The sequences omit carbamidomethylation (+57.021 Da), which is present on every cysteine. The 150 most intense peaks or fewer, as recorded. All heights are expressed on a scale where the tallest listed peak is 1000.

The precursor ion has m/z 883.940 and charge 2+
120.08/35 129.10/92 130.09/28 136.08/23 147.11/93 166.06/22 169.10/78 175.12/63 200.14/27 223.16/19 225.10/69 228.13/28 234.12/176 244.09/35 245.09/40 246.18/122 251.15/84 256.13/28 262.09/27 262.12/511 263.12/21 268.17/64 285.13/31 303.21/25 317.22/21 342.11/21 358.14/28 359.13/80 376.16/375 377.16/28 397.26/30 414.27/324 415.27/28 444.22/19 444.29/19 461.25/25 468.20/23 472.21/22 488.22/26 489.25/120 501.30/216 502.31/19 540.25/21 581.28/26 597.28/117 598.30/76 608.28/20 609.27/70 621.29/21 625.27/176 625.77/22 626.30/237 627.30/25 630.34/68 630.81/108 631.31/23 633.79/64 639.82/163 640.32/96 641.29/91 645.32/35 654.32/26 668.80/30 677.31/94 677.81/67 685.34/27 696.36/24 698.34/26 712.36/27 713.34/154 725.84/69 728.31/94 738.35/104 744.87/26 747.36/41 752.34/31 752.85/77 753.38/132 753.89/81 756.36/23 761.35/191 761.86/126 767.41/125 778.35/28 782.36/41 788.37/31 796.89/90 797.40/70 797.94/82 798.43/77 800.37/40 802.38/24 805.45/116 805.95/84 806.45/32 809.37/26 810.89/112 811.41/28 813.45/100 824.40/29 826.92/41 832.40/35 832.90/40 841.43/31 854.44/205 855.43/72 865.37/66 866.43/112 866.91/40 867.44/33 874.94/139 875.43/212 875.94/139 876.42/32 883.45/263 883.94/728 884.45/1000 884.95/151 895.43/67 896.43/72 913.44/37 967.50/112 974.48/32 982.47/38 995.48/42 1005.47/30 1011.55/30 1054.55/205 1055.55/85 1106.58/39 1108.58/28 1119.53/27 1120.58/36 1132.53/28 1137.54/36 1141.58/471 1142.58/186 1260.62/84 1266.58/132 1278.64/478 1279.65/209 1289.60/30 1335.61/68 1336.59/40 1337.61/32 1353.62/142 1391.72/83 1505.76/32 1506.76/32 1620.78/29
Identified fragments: 120.08 (imm F) | 129.10 (y(1)-H2O) | 130.09 (y(1)-NH3) | 147.11 (y(1)) | 169.10 (PA internal) | 200.14 (NI-CO internal) | 223.16 (IH-CO internal) | 225.10 (HS internal) | 228.13 (NI internal) | 234.12 (a(2)) | 245.09 (b(2)-NH3) | 246.18 (y(2)) | 251.15 (IH internal) | 256.13 (SPA internal) | 262.12 (b(2)) | 263.12 (b(2) isotope) | 268.17 (PAV internal) | 317.22 (y(3)) | 359.13 (b(3)-NH3) | 376.16 (b(3)) | 414.27 (y(4)) | 415.27 (y(4) isotope) | 461.25 (a(4)) | 472.21 (b(4)-NH3) | 489.25 (b(4)) | 501.30 (y(5)) | 502.31 (y(5) isotope) | 598.30 (a(5)) | 608.28 (b(5)-H2O) | 609.27 (b(5)-NH3) | 626.30 (b(5)) | 627.30 (b(5) isotope) | 630.34 (y(6)) | 630.81 (y(12)-H2O^2) | 631.31 (y(12)-H2O^2 isotope) | 633.79 (b(11)^2) | 639.82 (y(12)^2) | 640.32 (y(12)^2 isotope) | 668.80 (b(12)-NH3^2) | 677.31 (b(12)^2) | 677.81 (b(12)^2 isotope) | 685.34 (a(6)) | 696.36 (y(13)^2) | 713.34 (b(6)) | 725.84 (b(13)^2) | 744.87 (y(14)-NH3^2) | 752.34 (b(14)-H2O^2) | 752.85 (b(14)-NH3^2) | 753.38 (y(14)^2) | 753.89 (y(14)^2 isotope) | 761.35 (b(14)^2) | 761.86 (b(14)^2 isotope) | 767.41 (y(7)) | 782.36 (b(7)-H2O) | 800.37 (b(7)) | 802.38 (b(15)-NH3^2) | 810.89 (b(15)^2) | 826.92 (y(15)^2) | 854.44 (y(8)) | 855.43 (y(8) isotope) | 874.94 (parent-H2O^2) | 875.43 (parent-NH3^2) | 875.94 (parent-NH3^2 isotope) | 883.94 (parent^2) | 884.45 (parent^2 isotope) | 884.95 (parent^2 2nd isotope) | 895.43 (b(8)-H2O) | 896.43 (b(8)-NH3) | 913.44 (b(8)) | 967.50 (y(9)) | 982.47 (b(9)-H2O) | 1054.55 (y(10)) | 1055.55 (y(10) isotope) | 1119.53 (b(10)-H2O) | 1137.54 (b(10)) | 1141.58 (y(11)) | 1142.58 (y(11) isotope) | 1260.62 (y(12)-H2O) | 1266.58 (b(11)) | 1278.64 (y(12)) | 1279.65 (y(12) isotope) | 1335.61 (b(12)-H2O) | 1336.59 (b(12)-NH3) | 1353.62 (b(12)) | 1391.72 (y(13)) | 1505.76 (y(14)) | 1506.76 (y(14) isotope) | 1620.78 (b(15))
Candidate: NFNIHSSISHESPAVK
Confidence: confident, 99%
Chemical formula: C77H119N23O25 | Share of listed intensity explained: 78% | Protein: Cell division cycle 7-related protein kinase (CDC7, O00311) | Protein positions: 291-306 | Species: Homo sapiens | Order not shown by the fragments: none

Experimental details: Sample organism: Homo sapiens. Sample conditions: run type: fraction series; strain: HEK293; material: cells; dose: 250 µg peptide; fraction: 06. The proteins underwent trypsin digestion. Fragmentation mode: HCD.